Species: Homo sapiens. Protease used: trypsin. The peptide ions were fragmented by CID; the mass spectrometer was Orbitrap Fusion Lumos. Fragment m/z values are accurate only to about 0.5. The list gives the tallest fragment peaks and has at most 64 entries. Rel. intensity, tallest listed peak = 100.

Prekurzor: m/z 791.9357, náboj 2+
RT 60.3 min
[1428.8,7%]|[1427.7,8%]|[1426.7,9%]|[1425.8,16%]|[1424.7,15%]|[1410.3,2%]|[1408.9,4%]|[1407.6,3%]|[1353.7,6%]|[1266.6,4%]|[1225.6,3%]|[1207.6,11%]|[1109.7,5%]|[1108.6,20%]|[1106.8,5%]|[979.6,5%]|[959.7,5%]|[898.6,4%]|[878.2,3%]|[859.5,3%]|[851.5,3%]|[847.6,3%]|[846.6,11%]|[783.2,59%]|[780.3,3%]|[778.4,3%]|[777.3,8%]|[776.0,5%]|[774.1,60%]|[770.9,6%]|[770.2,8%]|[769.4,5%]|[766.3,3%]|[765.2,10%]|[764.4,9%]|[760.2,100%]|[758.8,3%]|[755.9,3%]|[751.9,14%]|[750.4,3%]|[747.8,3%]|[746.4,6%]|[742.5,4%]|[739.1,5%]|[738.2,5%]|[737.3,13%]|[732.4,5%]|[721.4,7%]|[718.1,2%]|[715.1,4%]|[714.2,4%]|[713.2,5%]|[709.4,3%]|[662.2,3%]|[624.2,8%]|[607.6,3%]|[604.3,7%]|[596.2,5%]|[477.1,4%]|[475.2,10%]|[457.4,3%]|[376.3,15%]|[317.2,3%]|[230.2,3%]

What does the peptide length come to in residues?
9 residues in total.

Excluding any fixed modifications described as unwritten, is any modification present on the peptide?
Yes, this peptide has a TMT 6/10/11-plex tag on the N-terminus, carbamidomethylation on C2 and a TMT 6/10/11-plex tag on K9.

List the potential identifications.
(+229.16)-SC(+57.02)FINQEVK(+229.16)
Confidence: 0.99

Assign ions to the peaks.
b1 317.2, y1 376.3, y2-H2O 457.4, y2 475.2, b2 477.1, a3 596.2, y3 604.3, b3 624.2, a4 709.4, y4 732.4, b4 737.3, b4 isotope 738.2, parent-H2O++ 783.2, y5 846.6, y5 isotope 847.6, b5 851.5, y6 959.7, b6 979.6, y7 1106.8, b7 1108.6, b7 isotope 1109.7, b8 1207.6, y8 1266.6

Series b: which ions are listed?
b1, b2, b3, b4, b5, b6, b7 and b8.

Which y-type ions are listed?
y1, y2, y3, y4, y5, y6, y7 and y8.

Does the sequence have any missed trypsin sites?
No, none.

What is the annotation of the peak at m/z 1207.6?
m/z 1207.6 is identified as b8, representing the first 8 residues (SCFINQEV), charge 1+.